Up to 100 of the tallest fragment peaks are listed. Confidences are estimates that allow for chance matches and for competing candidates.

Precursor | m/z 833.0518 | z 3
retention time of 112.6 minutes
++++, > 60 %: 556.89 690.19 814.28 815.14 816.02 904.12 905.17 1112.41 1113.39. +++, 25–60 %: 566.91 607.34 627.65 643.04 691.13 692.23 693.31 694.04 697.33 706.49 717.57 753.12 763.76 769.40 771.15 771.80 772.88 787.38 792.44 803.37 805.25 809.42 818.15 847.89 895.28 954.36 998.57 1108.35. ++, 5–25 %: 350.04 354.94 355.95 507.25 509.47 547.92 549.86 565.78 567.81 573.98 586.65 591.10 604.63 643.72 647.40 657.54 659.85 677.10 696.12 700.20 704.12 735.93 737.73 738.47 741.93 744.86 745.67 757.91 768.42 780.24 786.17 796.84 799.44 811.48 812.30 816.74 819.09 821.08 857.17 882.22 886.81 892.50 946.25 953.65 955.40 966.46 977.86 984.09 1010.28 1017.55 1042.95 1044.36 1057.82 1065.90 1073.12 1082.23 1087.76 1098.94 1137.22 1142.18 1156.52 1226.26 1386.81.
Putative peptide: DAYQLVN[Deamidated]GFQFTPDFFC[Carbamidomethyl]ASLR
ID confidence: good, 95%
Modified residues: deamidation on N7 and carbamidomethylation on C17
Chemical formula: C115H161N27O34S
Monoisotopic mass: 2496.1420 Da
Precursor error: -3.4 ppm
Backbone bonds with an ion: 10 of 20
Observed mass: 2496.134 Da
Identified fragments: 556.89 is y(9)++; 1112.41 is y(9); 1113.39 is y(9) M+1; 690.19 is b(6); 818.15 is y(13)++; 954.36 is y(16)++; 607.34 is y(10)++; 643.04 is b(11)++; 787.38 is b(7)-H2O; 693.31 is b(12)++; 691.13 is b(6) M+1; 805.25 is b(7); 799.44 is b(14)++; 744.86 is y(12)++; 350.04 is b(3); 741.93 is b(13)++

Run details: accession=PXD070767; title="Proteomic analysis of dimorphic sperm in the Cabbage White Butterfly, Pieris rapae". Source organism: Pieris rapae rapae. Sperm from ejaculatory duct separated by panning in PBS with protease inhibitor, pelleted; tryptic peptides on 50 cm PepMap C18, 240 min gradient, Orbitrap Fusion Lumos DDA positive mode, CID MS2; label-free quantification in Proteome Discoverer 2.4. Sample conditions: health: wild-caught adult male. The protease used was trypsin. Acquired on Orbitrap Fusion Lumos with CID. Fragment m/z values are accurate only to about 0.5.